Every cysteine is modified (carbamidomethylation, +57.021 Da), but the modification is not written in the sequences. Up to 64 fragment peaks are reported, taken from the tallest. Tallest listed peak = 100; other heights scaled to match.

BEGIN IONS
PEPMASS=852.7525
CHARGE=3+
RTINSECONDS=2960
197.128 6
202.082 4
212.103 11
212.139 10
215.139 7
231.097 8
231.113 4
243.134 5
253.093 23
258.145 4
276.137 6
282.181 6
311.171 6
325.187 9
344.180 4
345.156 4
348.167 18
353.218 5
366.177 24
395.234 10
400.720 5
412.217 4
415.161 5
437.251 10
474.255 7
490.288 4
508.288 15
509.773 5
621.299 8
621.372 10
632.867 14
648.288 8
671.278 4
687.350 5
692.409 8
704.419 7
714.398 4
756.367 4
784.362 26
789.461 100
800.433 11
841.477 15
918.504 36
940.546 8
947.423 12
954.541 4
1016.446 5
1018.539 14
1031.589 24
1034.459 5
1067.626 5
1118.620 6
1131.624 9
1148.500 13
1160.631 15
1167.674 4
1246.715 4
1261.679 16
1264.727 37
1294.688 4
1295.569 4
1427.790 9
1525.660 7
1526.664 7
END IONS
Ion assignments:
202.082,internal SN
215.139,internal EI-CO
231.097,internal TE
243.134,internal EI
253.093,b2
282.181,internal PAL
344.180,internal TEI
348.167,b3-H2O
353.218,internal PALA
366.177,b3
395.234,y7++
437.251,y3
508.288,y4
621.299,b6
621.372,y5
648.288,b11++
692.409,y6
756.367,a7
784.362,b7
789.461,y7
918.504,y8
947.423,b8
1016.446,b9-H2O
1031.589,y9
1034.459,b9
1148.500,b10
1160.631,y10
1261.679,y11
1295.569,b11
1525.660,b13
1526.664,b13 isotope
Rank 1: HDIPTGYYSNFTEIEPALAYVR - 0.99
Molecular formula: C118H170N28O36; Monoisotopic mass: 2555.2333 Da; Mass error: +0.9 ppm; Share of listed intensity explained: 64%; Cleavages seen: 16 of 21; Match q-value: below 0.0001; Protein's organism: Aliivibrio salmonicida; Neutral mass: 2555.236 Da; Order taken from the database: H1-D2, P4-G6, Y20-R22
Probable co-eluting peptide: KM(+15.99)PVNTLFALYPNLVHTLTLEK, charge 3, m/z 853.47; its peaks: b2 276.137, y4 490.288, b6 687.350, y6 704.419, b7 800.433, y7 841.477, y8 940.546, b9 1018.539, b10 1131.624, y10 1167.674, y11 1264.727, b11 1294.688, y12 1427.790

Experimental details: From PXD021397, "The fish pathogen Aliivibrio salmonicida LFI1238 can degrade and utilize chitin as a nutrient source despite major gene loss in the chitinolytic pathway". Derived from Aliivibrio salmonicida LFI1238. Sample details: strain: LFI1238; medium: minimal medium with 1% beta-chitin as sole carbon source; time: mid-exponential phase. The protease here was trypsin. Fragmentation was carried out by HCD, with Q Exactive as the instrument.